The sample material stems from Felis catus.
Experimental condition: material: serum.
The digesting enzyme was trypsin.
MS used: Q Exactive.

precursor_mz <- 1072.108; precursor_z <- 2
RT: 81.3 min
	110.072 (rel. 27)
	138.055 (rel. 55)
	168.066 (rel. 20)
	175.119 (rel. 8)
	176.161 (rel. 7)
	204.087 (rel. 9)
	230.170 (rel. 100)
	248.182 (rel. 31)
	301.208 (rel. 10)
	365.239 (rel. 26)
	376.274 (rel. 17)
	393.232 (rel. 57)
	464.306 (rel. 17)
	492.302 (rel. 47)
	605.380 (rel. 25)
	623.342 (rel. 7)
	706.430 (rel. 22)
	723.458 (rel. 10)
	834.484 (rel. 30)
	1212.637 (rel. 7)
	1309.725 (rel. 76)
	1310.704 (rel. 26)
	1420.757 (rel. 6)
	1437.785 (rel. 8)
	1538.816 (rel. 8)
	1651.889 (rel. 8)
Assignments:
175.119	y1+
230.170	whole tag
365.239	a1+
393.232	b1+
464.306	a2+
492.302	b2+
605.380	b3+
706.430	b4+
834.484	b5+
1309.725	y13+
1420.757	y14-NH3+
1437.785	y14+
1538.816	y15+
1651.889	y16+
Candidates:
1. [TMT6plex]-YVLTQPPSVAVNLGQTAR - 0.90
Modified residues: a TMT 6/10/11-plex tag on the N-terminus; Formula: C93[13C]4H160N25[15N]O28; Monoisotopic mass: 2142.2000 Da; Backbone bonds with an ion: 6 of 17; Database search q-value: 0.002; Taxon: Felis catus; Precursor neutral mass: 2142.201 Da; Cleavage: one end was not made by the enzyme